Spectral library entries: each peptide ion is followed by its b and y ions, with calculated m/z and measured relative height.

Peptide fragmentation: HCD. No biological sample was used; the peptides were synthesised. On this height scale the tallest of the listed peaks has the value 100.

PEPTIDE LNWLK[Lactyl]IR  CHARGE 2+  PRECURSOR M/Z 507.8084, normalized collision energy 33
m/z: 901.525 height: 33.3 assignment: y6
m/z: 787.482 height: 100.0 assignment: y5
m/z: 601.403 height: 79.4 assignment: y4
m/z: 488.319 height: 75.8 assignment: y3
m/z: 414.214 height: 11.4 assignment: b3
m/z: 288.203 height: 19.5 assignment: y2
m/z: 228.134 height: 34.4 assignment: b2
m/z: 175.119 height: 21.7 assignment: y1

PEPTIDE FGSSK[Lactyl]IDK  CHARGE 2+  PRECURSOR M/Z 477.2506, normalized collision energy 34
m/z: 806.425 height: 100.0 assignment: y7
m/z: 749.404 height: 45.8 assignment: y6
m/z: 662.372 height: 19.5 assignment: y5
m/z: 575.340 height: 12.6 assignment: y4
m/z: 375.224 height: 20.8 assignment: y3
m/z: 331.690 height: 1.9 assignment: y5++
m/z: 292.129 height: 2.7 assignment: b3
m/z: 262.140 height: 22.0 assignment: y2
m/z: 205.097 height: 26.5 assignment: b2
m/z: 147.113 height: 13.4 assignment: y1

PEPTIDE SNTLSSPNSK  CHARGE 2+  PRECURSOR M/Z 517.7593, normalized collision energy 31
m/z: 888.406 height: 0.2 assignment: b9
m/z: 833.436 height: 44.4 assignment: y8
m/z: 732.389 height: 35.0 assignment: y7
m/z: 687.331 height: 2.6 assignment: b7
m/z: 619.305 height: 100.0 assignment: y6
m/z: 532.273 height: 34.2 assignment: y5
m/z: 503.246 height: 6.0 assignment: b5
m/z: 445.241 height: 45.3 assignment: y4
m/z: 416.214 height: 7.5 assignment: b4
m/z: 348.188 height: 3.5 assignment: y3
m/z: 310.156 height: 0.3 assignment: y6++
m/z: 303.130 height: 47.1 assignment: b3
m/z: 234.145 height: 14.1 assignment: y2
m/z: 202.082 height: 62.0 assignment: b2
m/z: 147.113 height: 34.4 assignment: y1

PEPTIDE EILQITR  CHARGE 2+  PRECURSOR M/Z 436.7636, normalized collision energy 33
m/z: 743.477 height: 2.2 assignment: y6
m/z: 630.393 height: 100.0 assignment: y5
m/z: 517.309 height: 81.2 assignment: y4
m/z: 389.251 height: 63.6 assignment: y3
m/z: 315.700 height: 2.3 assignment: y5++
m/z: 276.167 height: 29.0 assignment: y2
m/z: 259.158 height: 0.9 assignment: y4++
m/z: 243.134 height: 14.9 assignment: b2
m/z: 175.119 height: 32.3 assignment: y1

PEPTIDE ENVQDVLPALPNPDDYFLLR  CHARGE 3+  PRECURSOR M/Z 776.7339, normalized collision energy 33
m/z: 1530.795 height: 5.6 assignment: y13
m/z: 1362.705 height: 2.0 assignment: y11
m/z: 1249.621 height: 69.1 assignment: y10
m/z: 1152.568 height: 12.9 assignment: y9
m/z: 1038.526 height: 100.0 assignment: y8
m/z: 966.489 height: 6.3 assignment: b9
m/z: 941.473 height: 11.0 assignment: y7
m/z: 826.446 height: 22.7 assignment: y6
m/z: 798.399 height: 13.3 assignment: b7
m/z: 765.901 height: 2.1 assignment: y13++
m/z: 711.419 height: 23.6 assignment: y5
m/z: 685.315 height: 12.0 assignment: b6
m/z: 681.856 height: 3.0 assignment: y11++
m/z: 625.314 height: 7.6 assignment: y10++
m/z: 586.247 height: 4.4 assignment: b5
m/z: 576.788 height: 3.4 assignment: y9++
m/z: 548.355 height: 7.7 assignment: y4
m/z: 519.766 height: 16.6 assignment: y8++
m/z: 401.287 height: 4.9 assignment: y3
m/z: 356.213 height: 5.7 assignment: y5++
m/z: 343.161 height: 14.2 assignment: b3
m/z: 288.203 height: 12.4 assignment: y2
m/z: 244.093 height: 18.7 assignment: b2
m/z: 175.119 height: 23.9 assignment: y1